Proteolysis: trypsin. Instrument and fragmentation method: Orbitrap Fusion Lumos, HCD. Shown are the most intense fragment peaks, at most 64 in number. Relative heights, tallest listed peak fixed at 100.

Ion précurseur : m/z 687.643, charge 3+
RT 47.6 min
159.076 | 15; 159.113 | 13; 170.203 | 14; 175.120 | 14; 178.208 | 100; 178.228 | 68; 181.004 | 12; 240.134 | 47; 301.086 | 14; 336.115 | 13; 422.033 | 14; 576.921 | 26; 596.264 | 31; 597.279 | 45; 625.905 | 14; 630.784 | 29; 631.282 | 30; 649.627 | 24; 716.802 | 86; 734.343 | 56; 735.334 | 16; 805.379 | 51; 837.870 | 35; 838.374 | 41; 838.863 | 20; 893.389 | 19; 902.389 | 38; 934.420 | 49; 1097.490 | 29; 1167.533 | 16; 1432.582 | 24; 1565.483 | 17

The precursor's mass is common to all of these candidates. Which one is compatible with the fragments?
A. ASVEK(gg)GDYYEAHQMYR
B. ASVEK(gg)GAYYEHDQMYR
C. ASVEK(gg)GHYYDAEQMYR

It is A, ASVEK(gg)GDYYEAHQMYR.

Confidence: 99%
Fragment assignments: b2 at 159.076; y1 at 175.120; b3-H2O at 240.134; y4 at 597.279; y9^2+ at 630.784; y9^2+ M+1 at 631.282; y11^2+ at 716.802; y5 at 734.343; y6 at 805.379; y12^2+ at 837.870; y12^2+ M+1 at 838.374; y13-H2O^2+ at 893.389; y13^2+ at 902.389; y7 at 934.420; y8 at 1097.490; y11 at 1432.582